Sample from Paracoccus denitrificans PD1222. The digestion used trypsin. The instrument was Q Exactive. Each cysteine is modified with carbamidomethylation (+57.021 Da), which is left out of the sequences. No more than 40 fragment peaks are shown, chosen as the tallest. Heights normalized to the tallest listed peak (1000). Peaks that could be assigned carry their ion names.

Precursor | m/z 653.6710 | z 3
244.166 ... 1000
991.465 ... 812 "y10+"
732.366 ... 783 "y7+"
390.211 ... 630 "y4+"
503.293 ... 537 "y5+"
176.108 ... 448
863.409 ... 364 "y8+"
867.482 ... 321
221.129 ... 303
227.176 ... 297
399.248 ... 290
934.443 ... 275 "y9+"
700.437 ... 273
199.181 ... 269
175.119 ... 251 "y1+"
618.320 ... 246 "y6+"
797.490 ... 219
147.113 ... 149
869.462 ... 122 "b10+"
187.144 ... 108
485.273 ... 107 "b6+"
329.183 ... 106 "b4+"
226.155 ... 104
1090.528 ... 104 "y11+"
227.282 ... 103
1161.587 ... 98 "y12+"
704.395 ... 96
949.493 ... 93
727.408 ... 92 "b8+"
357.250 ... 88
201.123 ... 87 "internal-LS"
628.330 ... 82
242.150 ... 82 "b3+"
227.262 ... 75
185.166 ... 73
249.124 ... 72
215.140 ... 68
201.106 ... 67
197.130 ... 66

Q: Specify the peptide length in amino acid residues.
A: Length: 21 residues.

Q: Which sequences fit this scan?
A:
- GALSGVIEAAVGAMNDLGASR: 0.99